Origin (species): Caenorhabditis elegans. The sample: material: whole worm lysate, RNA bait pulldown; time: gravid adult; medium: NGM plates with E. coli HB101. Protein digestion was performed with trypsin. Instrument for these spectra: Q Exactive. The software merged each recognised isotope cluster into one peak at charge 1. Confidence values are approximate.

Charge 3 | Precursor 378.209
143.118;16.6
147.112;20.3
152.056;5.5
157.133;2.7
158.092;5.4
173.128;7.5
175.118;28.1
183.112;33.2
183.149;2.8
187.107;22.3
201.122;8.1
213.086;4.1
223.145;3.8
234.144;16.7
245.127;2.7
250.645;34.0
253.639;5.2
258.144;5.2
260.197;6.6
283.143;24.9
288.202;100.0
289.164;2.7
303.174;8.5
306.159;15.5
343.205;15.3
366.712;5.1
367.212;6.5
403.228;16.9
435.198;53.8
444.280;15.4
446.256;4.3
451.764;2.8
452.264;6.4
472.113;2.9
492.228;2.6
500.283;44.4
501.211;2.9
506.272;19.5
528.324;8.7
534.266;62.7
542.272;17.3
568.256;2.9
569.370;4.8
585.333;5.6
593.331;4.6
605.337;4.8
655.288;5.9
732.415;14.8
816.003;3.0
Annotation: {"y2": 288.202, "b4": 534.266, "b3": 435.198, "y4": 500.283, "y4(2+)": 250.645, "y1": 175.118, "a4": 506.272, "y3": 403.228, "y1-NH3": 158.092, "int PD": 213.086}
Peptide: YRDVVPDIR
Reliability: 99%
Not ruled out: n/a
Modifications: none
Calculated mass: 1131.6037 Da
Cleavages seen: 6 of 8
Protein: Cohesin subunit scc-3 (scc-3, Q19555)
Residues: 324-332
Measured neutral mass: 1131.605 Da
Stretches of unproven order: Y1-D3